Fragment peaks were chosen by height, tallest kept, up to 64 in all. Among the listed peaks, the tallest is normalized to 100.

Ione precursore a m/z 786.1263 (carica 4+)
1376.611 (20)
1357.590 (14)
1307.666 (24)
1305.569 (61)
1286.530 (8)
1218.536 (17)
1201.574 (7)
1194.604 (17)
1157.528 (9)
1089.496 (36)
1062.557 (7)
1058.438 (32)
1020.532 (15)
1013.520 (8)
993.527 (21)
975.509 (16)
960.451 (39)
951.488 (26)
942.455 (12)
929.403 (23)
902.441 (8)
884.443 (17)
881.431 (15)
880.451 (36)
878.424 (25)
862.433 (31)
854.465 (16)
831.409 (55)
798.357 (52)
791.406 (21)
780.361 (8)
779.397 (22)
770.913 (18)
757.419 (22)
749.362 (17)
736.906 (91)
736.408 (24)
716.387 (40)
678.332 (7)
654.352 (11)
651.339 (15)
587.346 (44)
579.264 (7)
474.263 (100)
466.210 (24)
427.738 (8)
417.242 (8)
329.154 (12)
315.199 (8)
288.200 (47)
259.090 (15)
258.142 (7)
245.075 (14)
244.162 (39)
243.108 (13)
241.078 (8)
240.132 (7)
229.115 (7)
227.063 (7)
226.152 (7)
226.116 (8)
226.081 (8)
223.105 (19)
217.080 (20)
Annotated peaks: 288.20 y2 +LR, 417.24 y3 +E, 474.26 y4 +G, 587.35 y5 +L, 716.39 y6 +E, 831.41 y7 +D, 960.45 y8 +E, 1089.50 y9 +E, 1218.54 y10 +E, 1305.57 y11 +S, 1376.61 y12 +A, 651.34 b6, 779.40 b7 +Q, 880.45 b8 +T, 993.53 b9 +I, 1194.60 b11 +SN, 862.43 b8-H2O, 975.51 b9-H2O, 1062.56 b10-H2O, 217.08 ES internal, 227.06 ED-H2O internal, 241.08 EE-H2O internal, 243.11 NQ internal, 245.08 ED internal, 259.09 EE internal
Top hit: IAESHLQTISNLSENQASEEEDELGELR (very strong, 99%)
Calculated mass: 3140.4746 Da | Matched intensity: 51% | Residues the ladder does not order: I1-L6, S10-N11, L12-Q16, L27-R28

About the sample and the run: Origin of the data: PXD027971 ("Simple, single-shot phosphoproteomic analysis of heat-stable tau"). Organisms in this study: Macaca mulatta and Rattus norvegicus. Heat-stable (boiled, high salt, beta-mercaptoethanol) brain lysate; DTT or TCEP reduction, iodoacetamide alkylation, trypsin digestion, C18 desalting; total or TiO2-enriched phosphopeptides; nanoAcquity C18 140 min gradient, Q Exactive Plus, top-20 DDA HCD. Digest: trypsin.